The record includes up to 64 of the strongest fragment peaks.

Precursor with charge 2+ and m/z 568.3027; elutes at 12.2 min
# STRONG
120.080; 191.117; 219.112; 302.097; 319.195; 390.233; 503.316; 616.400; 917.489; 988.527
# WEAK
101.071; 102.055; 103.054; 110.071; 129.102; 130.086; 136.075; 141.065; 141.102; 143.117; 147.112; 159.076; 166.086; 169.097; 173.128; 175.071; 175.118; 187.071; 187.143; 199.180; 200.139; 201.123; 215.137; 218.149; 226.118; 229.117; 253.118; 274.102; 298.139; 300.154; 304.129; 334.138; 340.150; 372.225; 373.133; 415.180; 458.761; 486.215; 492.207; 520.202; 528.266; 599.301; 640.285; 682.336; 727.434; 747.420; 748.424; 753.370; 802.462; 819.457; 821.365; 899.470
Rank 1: FADE(+57.02)LIATAK
P(correct): 90%
PTMs: carbamidomethylation on E4 | Chemical formula: C51H82N12O17 | Precursor mass error: -1.1 ppm | Backbone bonds with an ion: 9 of 9 | Protein: Fructose-bisphosphate aldolase (fba, Q86A67) | Precursor neutral mass: 1134.591 Da | Order not fixed by the main ion series: none
Assignments: immonium F at 120.080; a2 at 191.117; y8 at 917.489; y4 at 390.233; b2 at 219.112; y6 at 616.400; y5 at 503.316; int(DE(+57.02)) at 302.097; y9 at 988.527; y3 at 319.195; y1 at 147.112; y1-H2O at 129.102; int(DE(+57.02)L) at 415.180; int(AD-CO) at 159.076; b3 at 334.138; y2-NH3 at 201.123; y7 at 802.462; y2 at 218.149; int(DE(+57.02)-CO) at 274.102; int(ADE(+57.02)) at 373.133; y1-NH3 at 130.086; int(ADE(+57.02)L) at 486.215; y4-H2O at 372.225; int(DE(+57.02)LI) at 528.266; b4 at 520.202; y8-H2O at 899.470; int(E(+57.02)L) at 300.154; a4 at 492.207; int(AD) at 187.071; y2-H2O at 200.139

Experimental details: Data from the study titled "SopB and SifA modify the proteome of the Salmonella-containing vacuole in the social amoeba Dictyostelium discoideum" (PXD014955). Species listed for the study: Dictyostelium discoideum and Salmonella enterica subsp. enterica serovar Typhimurium str. 14028S. Peptides were generated by digestion with trypsin. How were the spectra acquired? On Q Exactive, using HCD.